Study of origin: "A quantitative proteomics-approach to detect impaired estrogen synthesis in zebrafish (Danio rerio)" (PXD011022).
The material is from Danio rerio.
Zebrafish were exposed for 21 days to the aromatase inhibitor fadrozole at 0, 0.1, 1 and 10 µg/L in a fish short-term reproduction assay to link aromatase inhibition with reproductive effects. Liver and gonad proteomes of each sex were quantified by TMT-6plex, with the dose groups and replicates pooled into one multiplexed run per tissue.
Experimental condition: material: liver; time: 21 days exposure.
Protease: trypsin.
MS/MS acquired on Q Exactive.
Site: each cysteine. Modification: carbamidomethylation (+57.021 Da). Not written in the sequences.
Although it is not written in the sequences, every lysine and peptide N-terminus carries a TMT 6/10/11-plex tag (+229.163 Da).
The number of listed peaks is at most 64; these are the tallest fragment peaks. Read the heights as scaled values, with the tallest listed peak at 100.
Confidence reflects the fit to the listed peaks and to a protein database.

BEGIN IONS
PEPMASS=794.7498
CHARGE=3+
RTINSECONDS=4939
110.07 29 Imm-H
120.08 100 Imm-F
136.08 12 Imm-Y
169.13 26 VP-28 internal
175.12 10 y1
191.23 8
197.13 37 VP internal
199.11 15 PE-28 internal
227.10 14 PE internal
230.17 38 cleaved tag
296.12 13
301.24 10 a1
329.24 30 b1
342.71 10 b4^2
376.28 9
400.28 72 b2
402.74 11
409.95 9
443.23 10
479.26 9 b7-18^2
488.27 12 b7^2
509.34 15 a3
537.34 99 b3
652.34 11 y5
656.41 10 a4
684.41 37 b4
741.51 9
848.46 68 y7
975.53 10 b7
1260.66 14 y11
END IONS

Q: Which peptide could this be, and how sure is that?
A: VAHFFSGFPESVPVYTVNR
Confidence: confident
Close rivals: none

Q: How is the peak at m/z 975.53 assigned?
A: m/z 975.53, ion b7, the first 7 residues (VAHFFSG), charge 1+.

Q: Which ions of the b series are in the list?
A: b1, b2, b3, b4 and b7.

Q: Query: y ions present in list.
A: y1, y5, y7 and y11.